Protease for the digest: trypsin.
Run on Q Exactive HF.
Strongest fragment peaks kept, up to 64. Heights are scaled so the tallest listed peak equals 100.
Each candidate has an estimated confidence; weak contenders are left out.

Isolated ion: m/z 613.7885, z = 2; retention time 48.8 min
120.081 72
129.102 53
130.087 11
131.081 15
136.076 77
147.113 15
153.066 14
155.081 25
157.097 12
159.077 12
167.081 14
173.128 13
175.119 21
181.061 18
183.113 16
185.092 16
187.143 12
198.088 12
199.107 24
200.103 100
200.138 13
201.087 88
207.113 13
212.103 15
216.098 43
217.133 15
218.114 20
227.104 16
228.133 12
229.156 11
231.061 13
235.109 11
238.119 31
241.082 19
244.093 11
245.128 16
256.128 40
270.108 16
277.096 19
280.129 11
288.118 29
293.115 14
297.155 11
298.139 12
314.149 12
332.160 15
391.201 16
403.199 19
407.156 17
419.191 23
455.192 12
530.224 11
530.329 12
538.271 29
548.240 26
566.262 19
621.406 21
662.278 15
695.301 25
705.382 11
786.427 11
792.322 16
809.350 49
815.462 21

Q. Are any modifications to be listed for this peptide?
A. No modification to report.

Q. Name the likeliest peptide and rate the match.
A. FPSAYENLSQA
P(correct): 99%
Competing matches: none found

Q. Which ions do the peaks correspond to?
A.
ion	m/z
imm. F	120.081
imm. Y	136.076
y2-H2O	200.103
y2-NH3	201.087
a2	217.133
y2	218.114
int PSA-H2O	238.119
b2	245.128
int PSA	256.128
y3-NH3	288.118
b3-H2O	314.149
b3	332.160
b4	403.199
int YEN	407.156
int PSAY	419.191
a5	538.271
int PSAYE	548.240
b5	566.262
int PSAYEN	662.278
b6	695.301
b7-NH3	792.322
b7	809.350

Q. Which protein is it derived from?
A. 60S ribosomal protein L10-A (IFM46972_02516, A0A8H3NIX0, Aspergillus udagawae), residues 213 to 223 (other genes whose proteins hold it: 2).

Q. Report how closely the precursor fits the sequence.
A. Theoretical m/z 613.7880; mass error +0.8 ppm.

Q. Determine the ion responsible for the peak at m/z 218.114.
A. m/z 218.114, ion y2, the last 2 residues (QA), charge 1+.

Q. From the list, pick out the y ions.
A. y2.